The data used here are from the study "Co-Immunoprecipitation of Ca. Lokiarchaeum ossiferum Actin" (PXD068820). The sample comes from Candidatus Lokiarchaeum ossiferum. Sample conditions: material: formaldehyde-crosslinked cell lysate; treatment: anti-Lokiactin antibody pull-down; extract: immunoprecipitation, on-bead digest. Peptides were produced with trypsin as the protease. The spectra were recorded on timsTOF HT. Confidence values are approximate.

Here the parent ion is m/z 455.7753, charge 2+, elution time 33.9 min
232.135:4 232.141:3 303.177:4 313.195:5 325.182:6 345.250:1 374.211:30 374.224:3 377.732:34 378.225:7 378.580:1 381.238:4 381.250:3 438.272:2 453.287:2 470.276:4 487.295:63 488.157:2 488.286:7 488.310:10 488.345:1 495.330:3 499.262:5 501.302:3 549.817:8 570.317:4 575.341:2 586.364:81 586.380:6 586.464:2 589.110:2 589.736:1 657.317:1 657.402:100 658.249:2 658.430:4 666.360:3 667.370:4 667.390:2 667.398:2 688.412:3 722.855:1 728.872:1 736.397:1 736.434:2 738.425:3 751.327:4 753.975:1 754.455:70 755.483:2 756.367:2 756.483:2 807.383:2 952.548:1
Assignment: GVPAVLAAGR [confident, 99%]
Modified residues: none
Error: -3.9 ppm
Bond coverage: 8 of 9
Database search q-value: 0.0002
From protein: Uncharacterized protein (NEF87_002545, A0ABY6HRX1)
Protein positions: 132-141
Stretches of unproven order: G1-V2
Interpreted peaks: 232.141: y2, 303.177: y3, 325.182: b4, 374.211: y4, 377.732: y8²⁺, 381.250: internal PAVL, 470.276: y5-NH3, 487.295: y5, 586.364: y6, 657.402: y7, 736.434: b9, 754.455: y8